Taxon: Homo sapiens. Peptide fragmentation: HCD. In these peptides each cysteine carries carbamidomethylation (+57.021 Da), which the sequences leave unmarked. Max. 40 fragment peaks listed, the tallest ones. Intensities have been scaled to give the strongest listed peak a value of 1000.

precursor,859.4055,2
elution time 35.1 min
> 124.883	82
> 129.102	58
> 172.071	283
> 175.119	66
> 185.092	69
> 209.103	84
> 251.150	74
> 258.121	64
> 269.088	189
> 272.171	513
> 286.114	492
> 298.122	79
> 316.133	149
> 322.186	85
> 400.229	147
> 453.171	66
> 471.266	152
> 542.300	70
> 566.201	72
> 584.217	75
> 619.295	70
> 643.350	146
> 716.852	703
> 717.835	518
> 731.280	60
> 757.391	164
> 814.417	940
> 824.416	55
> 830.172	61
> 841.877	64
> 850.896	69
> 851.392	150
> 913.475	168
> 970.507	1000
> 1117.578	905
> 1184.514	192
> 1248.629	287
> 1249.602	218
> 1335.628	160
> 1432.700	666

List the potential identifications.
NGNPSMFGVGNTAAQPR
Estimated probability: 99%
Alternatives: none found

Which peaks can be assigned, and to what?
- b2, 172.071
- y1, 175.119
- int. PS, 185.092
- a3, 258.121
- b3-NH3, 269.088
- y2, 272.171
- b3, 286.114
- int. PSM-H2O, 298.122
- int. PSM, 316.133
- y3, 400.229
- b5-NH3, 453.171
- y4, 471.266
- y5, 542.300
- b6-NH3, 584.217
- y6, 643.350
- y14²⁺, 716.852
- b7-NH3, 731.280
- y7, 757.391
- y8, 814.417
- parent-NH3²⁺, 850.896
- y9, 913.475
- y10, 970.507
- y11, 1117.578
- y12, 1248.629
- y13, 1335.628
- y14, 1432.700

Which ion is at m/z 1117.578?
m/z 1117.578 represents y11, namely the last 11 residues (FGVGNTAAQPR), charge 1+.

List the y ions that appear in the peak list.
y1, y2, y3, y4, y5, y6, y7, y8, y9, y10, y11, y12, y13 and y14.